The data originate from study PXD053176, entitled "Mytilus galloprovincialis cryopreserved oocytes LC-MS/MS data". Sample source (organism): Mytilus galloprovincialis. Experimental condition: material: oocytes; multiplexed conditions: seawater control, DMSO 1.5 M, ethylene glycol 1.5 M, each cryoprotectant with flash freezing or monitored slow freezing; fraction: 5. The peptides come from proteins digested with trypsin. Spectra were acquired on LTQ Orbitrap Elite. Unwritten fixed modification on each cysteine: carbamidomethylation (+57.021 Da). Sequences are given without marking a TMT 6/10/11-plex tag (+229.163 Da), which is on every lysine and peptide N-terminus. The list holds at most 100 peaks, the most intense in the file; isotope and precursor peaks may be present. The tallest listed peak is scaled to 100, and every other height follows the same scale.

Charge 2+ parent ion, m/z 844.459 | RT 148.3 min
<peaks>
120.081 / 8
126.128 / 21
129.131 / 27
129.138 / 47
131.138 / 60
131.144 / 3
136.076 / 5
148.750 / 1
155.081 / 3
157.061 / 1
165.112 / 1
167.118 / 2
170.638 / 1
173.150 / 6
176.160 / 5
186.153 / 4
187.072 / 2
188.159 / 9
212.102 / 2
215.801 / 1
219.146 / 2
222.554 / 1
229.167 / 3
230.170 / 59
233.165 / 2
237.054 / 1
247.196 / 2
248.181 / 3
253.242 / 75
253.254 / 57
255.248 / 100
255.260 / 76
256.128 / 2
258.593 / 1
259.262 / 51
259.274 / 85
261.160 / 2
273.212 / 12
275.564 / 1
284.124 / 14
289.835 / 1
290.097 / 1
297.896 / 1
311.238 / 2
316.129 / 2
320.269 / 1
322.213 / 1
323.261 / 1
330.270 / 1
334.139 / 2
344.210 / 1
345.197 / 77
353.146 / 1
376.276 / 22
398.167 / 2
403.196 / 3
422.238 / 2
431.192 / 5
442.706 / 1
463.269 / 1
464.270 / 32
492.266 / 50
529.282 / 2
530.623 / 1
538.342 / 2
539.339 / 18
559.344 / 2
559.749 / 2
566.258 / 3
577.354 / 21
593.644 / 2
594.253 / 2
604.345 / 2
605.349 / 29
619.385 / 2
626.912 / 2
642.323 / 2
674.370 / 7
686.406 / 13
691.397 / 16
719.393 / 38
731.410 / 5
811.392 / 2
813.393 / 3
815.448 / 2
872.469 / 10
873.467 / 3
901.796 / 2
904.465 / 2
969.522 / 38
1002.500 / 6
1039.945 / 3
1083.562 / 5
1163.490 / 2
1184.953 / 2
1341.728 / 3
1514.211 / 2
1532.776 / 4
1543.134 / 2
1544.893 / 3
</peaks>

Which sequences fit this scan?
DFLNPGEFYK
Confidence: 0.99
Other possibilities: nothing close

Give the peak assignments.
b1 (345.197) | reporter (131.138) | intact tag (230.170) | b2 (492.266) | reporter (129.138) | y6 (969.522) | b4 (719.393) | a2 (464.270) | b3 (605.349) | reporter (129.131) | y1 (376.276) | a3 (577.354) | reporter (126.128) | y2 (539.339) | a4 (691.397) | internal PGE (284.124) | y3 (686.406) | y5 (872.469) | immonium F (120.081) | b7 (1002.500) | internal PGEF (431.192) | y7 (1083.562) | immonium Y (136.076) | reporter (131.144) | y5 isotope (873.467) | internal PGEFY (594.253) | y4 (815.448) | internal GEF (334.139) | internal NPGE (398.167) | internal GEF-H2O (316.129)

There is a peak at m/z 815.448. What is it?
It is y4 at m/z 815.448: the last 4 residues (EFYK), charge 1+.